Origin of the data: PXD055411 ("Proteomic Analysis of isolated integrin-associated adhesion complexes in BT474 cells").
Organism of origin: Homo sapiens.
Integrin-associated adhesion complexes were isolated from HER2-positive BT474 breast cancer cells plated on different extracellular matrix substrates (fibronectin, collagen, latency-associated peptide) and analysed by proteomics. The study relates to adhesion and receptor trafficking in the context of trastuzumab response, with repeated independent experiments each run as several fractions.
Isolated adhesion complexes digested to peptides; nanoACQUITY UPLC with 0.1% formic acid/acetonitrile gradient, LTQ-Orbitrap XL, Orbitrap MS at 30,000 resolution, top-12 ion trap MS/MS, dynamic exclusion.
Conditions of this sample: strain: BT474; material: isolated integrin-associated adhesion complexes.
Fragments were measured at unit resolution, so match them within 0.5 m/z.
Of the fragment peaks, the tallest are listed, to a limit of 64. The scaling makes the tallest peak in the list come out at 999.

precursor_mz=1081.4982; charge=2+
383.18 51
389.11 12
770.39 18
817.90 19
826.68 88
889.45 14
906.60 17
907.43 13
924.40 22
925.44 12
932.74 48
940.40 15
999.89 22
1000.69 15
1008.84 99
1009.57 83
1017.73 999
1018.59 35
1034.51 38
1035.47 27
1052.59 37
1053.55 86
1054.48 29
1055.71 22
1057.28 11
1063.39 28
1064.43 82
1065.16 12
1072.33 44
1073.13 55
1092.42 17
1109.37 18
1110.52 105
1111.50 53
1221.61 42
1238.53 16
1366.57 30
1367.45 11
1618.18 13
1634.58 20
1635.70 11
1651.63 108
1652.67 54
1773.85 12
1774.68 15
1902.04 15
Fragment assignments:
389.11: y4
770.39: y8
940.40: y10 +P[Oxidation]G
1053.55: y11 +P[Oxidation]
1110.52: y12 +G
1366.57: y15 +GAQ
1651.63: y18 +GNN
826.68: y18^2
932.74: y20^2 +PD
1017.73: y22^2 +P[Oxidation]G
924.40: b11
1052.59: b12 +Q
1109.37: b13 +G
1773.85: b20
1221.61: y13-17
1034.51: b12-18
1008.84: y22-18^2 or y22-17^2
1072.33: prec-18^2
925.44: b11 isotope
1054.48: y11 isotope
1111.50: y12 isotope
1367.45: y15 isotope
1652.67: y18 isotope
1774.68: b20 isotope
Top hit: GAP[Oxidation]GPDGNNGAQGP[Oxidation]P[Oxidation]GPQGVQGGK
Conf.: moderate
Other possibilities: GAPGP[Oxidation]DGNNGAQGP[Oxidation]P[Oxidation]GPQGVQGGK (very low); GAP[Oxidation]GPDGNNGAQGP[Oxidation]PGP[Oxidation]QGVQGGK (very low)
The peaks do not settle the modification site.
Protein match: Collagen alpha-2(I) chain (COL1A2, P08123) | Protein positions: 520-543 | Species: Homo sapiens | Observed mass: 2160.982 Da